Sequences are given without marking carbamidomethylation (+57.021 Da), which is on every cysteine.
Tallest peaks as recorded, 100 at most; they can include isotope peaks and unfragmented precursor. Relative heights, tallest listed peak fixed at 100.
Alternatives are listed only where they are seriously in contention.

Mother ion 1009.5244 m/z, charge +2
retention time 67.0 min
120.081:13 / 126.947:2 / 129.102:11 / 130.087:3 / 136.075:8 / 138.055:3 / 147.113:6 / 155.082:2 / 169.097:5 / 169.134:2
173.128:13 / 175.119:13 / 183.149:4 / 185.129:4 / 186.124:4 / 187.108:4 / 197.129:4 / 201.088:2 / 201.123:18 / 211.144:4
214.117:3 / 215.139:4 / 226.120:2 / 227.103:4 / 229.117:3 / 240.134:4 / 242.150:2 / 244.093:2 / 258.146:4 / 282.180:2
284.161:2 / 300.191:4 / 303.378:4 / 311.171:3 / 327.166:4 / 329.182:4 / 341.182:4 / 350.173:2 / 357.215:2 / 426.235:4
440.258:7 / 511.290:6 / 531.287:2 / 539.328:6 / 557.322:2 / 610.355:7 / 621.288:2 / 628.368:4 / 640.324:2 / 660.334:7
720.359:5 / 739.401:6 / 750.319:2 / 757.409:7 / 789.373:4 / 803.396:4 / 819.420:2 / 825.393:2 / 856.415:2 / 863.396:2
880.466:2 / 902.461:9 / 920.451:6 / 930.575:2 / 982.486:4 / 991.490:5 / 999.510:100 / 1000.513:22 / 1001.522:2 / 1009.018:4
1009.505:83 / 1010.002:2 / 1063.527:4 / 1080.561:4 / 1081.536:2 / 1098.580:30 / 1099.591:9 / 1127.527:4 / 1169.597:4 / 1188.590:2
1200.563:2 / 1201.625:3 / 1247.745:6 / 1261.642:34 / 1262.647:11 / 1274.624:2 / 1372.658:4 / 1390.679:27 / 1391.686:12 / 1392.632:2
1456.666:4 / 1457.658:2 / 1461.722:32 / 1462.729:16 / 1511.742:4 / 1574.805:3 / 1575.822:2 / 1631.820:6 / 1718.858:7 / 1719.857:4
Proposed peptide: TVVSGLAEYVPLEELQDR
Match confidence: 99%
PTMs: none | Molecular formula: C89H144N22O31 | Explained intensity: 64% | Backbone bonds with an ion: 14 of 17 | Source protein: Tyrosine--tRNA ligase, cytoplasmic (YARS, A0A2B4SXR4) | Residues: 418-435 | Neutral mass: 2017.034 Da | Residues whose order the peaks leave open: T1-V2, L15-D17
Interpreted peaks: {"136.075": "imm(Y)", "169.097": "internal-VS-H2O", "169.134": "internal-VP-CO", "173.128": "a2", "175.119": "y1", "183.149": "internal-PL-CO", "185.129": "internal-LA", "187.108": "internal-VS", "197.129": "internal-VP", "201.088": "internal-AE", "201.123": "b2", "211.144": "internal-PL", "240.134": "internal-SGL-H2O", "242.150": "internal-LQ", "244.093": "internal-QD", "258.146": "internal-SGL", "282.180": "b3-H2O", "300.191": "b3", "329.182": "internal-SGLA", "357.215": "internal-VSGL", "426.235": "b5-H2O", "531.287": "y4", "610.355": "b7-H2O", "628.368": "b7", "660.334": "y5", "739.401": "b8-H2O", "757.409": "b8", "789.373": "y6", "902.461": "y7", "982.486": "y8-NH3", "999.510": "y8", "1000.513": "y8 isotope", "1001.522": "y8 2nd isotope", "1080.561": "y9-H2O", "1098.580": "y9", "1099.591": "y9 isotope", "1261.642": "y10", "1262.647": "y10 isotope", "1390.679": "y11", "1391.686": "y11 isotope", "1461.722": "y12", "1462.729": "y12 isotope", "1574.805": "y13", "1631.820": "y14", "1718.858": "y15", "1719.857": "y15 isotope"}

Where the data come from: This sample is of Stylophora pistillata origin. Recorded for this sample: material: whole body tissue; treatment: seawater pCO2 ~940 ppm; time: 62 days; medium: seawater at 28 C; method: Q Exactive HF, label-free. Protease for the digest: trypsin. Fragmented using HCD.